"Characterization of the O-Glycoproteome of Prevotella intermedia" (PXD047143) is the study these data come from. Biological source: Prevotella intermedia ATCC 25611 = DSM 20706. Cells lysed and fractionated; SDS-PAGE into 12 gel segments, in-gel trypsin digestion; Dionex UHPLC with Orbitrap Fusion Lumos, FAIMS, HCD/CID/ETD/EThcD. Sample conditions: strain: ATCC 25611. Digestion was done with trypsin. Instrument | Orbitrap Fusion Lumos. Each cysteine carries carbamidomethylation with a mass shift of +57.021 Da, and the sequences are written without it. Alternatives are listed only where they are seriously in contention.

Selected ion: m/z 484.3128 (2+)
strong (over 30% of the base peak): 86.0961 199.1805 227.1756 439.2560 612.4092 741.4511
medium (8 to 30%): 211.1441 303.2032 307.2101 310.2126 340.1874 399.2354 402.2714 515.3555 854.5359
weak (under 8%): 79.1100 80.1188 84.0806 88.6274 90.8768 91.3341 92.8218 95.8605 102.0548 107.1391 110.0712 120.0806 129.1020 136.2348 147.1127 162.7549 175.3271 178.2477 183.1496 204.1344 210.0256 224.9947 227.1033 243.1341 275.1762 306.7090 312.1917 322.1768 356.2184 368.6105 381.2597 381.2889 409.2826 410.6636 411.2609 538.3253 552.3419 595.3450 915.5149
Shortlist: no peptide assigned
Neutral mass: 966.611 Da